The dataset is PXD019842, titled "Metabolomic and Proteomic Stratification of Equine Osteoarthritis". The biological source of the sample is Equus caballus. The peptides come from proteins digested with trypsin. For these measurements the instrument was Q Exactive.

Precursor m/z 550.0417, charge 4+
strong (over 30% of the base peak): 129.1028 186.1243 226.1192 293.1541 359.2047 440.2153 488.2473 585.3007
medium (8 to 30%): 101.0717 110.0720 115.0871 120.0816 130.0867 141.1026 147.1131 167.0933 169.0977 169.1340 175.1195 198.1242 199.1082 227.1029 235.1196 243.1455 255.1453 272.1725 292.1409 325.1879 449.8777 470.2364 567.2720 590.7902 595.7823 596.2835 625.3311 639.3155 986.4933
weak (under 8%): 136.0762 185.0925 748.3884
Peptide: VGKPQVDPVPH(cam)GTGSVPESPR
ID confidence: less likely, 35%
Fragment annotation: 175.1195 -> y1+, 272.1725 -> y2+, 359.2047 -> y3+, 488.2473 -> y4+, 585.3007 -> y5+, 293.1541 -> y5++, 986.4933 -> y10+, 590.7902 -> y11++, 639.3155 -> y12++, 255.1453 -> y2-NH3+, 470.2364 -> y4-H2O+, 748.3884 -> b15-H2O++, 129.1028 -> a2+, 185.0925 -> int SP, 186.1243 -> int GK, 198.1242 -> int PQ-CO, 199.1082 -> int PE-CO, 226.1192 -> int PQ, 227.1029 -> int PE, 292.1409 -> int PH(cam), 325.1879 -> int PQV, 440.2153 -> int PQVD, 101.0717 -> Q immonium, 110.0720 -> H immonium